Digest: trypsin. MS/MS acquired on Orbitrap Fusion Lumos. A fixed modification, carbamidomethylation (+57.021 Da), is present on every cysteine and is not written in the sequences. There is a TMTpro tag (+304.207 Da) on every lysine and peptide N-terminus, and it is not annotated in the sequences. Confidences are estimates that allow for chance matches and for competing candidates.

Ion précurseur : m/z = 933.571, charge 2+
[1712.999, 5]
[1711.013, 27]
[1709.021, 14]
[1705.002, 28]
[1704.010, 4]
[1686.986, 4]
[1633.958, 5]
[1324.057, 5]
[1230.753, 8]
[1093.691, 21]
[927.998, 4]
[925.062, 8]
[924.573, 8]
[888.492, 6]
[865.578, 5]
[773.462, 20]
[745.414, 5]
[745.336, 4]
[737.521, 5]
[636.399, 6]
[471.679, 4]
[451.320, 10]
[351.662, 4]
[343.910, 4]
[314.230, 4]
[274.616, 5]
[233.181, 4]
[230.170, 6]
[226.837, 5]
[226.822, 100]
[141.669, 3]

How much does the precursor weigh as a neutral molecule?
The m/z less the proton mass (1.00728), all multiplied by 2, is 1865.127 Da.

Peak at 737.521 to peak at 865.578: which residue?
Difference 128.057, in line with glutamine (Q) (residue mass 128.059).

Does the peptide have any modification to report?
The answer is no.

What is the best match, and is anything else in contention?
KQLDHGQK [very strong, 99%]

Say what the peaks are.
451.32 -> y_1 | 636.40 -> y_3 | 773.46 -> y_4 | 888.49 -> y_5 | 737.52 -> b_1 | 865.58 -> b_2 | 1093.69 -> b_4 | 1230.75 -> b_5 | 924.57 -> precursor-H2O(2+) | 925.06 -> precursor-NH3(2+)